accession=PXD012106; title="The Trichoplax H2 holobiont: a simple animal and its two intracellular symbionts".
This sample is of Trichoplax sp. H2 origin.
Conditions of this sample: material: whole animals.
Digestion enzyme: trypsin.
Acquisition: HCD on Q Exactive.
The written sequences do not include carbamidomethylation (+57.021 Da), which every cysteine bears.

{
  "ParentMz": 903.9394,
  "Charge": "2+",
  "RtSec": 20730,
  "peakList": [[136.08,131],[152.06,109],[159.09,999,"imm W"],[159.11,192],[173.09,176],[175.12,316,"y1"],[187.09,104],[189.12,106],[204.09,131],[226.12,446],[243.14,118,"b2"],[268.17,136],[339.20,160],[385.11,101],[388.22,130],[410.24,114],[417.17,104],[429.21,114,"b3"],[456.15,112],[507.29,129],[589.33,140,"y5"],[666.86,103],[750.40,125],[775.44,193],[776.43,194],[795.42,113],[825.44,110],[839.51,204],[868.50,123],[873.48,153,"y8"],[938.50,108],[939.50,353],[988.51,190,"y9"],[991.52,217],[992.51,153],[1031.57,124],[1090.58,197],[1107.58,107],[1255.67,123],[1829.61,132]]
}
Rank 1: ELWFNEDANVAETLR, 90%
Mods: none; Elemental formula: C80H119N21O27; Calculated mass: 1805.8584 Da; Precursor error: +3.2 ppm; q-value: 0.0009; Source protein: Uncharacterized protein (TRIADDRAFT_33763, B3SD55); Measured neutral mass: 1805.864 Da